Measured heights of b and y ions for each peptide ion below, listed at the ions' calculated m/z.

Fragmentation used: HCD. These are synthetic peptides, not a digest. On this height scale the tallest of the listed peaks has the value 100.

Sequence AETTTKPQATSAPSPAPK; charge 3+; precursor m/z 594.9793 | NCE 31
147.113 14 y1
201.087 64 b2
244.166 29 y2
298.674 15 y6++
302.135 5 b3
412.255 14 y4
576.306 22 y12++
596.340 62 y6
640.354 7 y13++
667.377 14 y7
690.878 14 y14++
741.402 27 y15++
754.409 29 y8
791.925 100 y16++
855.457 14 y9
1151.605 39 y12

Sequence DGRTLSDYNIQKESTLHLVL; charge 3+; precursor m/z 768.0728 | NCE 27
132.102 26 y1
231.170 15 y2
454.709 10 b8++
481.313 17 y4
511.731 27 b9++
520.311 9 y9++
543.289 12 b5
568.273 25 b10++
630.321 10 b6
745.348 49 b7
760.871 16 b13++
804.387 10 b14++
908.411 27 b8
911.453 100 b16++
979.982 61 b17++
1022.454 62 b9
1036.524 15 b18++
1039.615 17 y9
1135.538 39 b10
1167.673 11 y10
1263.596 42 b11

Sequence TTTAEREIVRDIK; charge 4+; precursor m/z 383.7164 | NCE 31
147.113 74 y1
203.103 23 b2
260.197 91 y2
315.700 1 y5++
372.242 2 y6++
375.224 2 y3
386.559 3 y9+++
410.238 16 y10+++
436.764 1 y7++
443.921 36 y11+++
477.604 11 y12+++
514.814 8 y8++
531.325 4 y4
579.336 22 y9++
614.854 100 y10++
630.393 6 y5
665.378 39 y11++
743.477 2 y6
872.520 3 y7

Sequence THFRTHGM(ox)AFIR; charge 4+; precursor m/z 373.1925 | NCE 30
175.119 58 y1
218.139 5 y3++
239.114 31 b2
260.802 19 b6+++
279.809 15 b7+++
288.203 100 y2
322.169 9 b5++
328.820 10 b8+++
390.699 16 b6++
417.885 9 y10+++
419.209 81 b7++
435.271 69 y3
463.572 11 y11+++
492.727 37 b8++
506.309 48 y4
528.246 9 b9++
542.283 4 b4
626.324 3 y10++

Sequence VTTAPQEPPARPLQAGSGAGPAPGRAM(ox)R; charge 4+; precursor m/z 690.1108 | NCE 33
175.119 10 y1
201.123 14 b2
302.171 5 b3
373.208 5 b4
464.743 2 y9++
572.288 2 y12++
636.317 8 y14++
677.694 88 y21+++
720.708 28 y22+++
763.394 13 y23+++
774.404 66 y7
795.745 100 y24+++
805.415 4 y17++
819.424 15 y25+++
853.107 21 y26+++

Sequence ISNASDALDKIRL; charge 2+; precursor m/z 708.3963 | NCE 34
132.102 1 y1
201.123 22 b2
288.203 24 y2
315.166 27 b3
379.250 2 y6++
386.203 14 b4
401.287 16 y3
414.769 8 y7++
472.282 7 y8++
473.235 2 b5
515.798 20 y9++
529.382 60 y4
551.317 23 y10++
588.262 3 b6
608.338 28 y11++
642.849 11 b12++
644.409 43 y5
651.854 62 y12++
659.299 3 b7
757.493 34 y6
828.530 63 y7
887.411 1 b9
943.557 51 y8
1015.505 2 b10
1030.589 100 y9
1101.626 42 y10
1215.669 28 y11
1284.691 3 b12
1302.701 28 y12

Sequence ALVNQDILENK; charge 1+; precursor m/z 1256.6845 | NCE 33
185.128 24 b2
261.156 50 y2
284.197 24 b3
390.198 23 y3
398.240 24 b4
503.282 82 y4
526.298 27 b5
616.366 60 y5
641.325 100 b6
731.393 42 y6
754.409 51 b7
859.452 13 y7
867.493 15 b8
973.495 30 y8
996.536 14 b9
1072.563 12 y9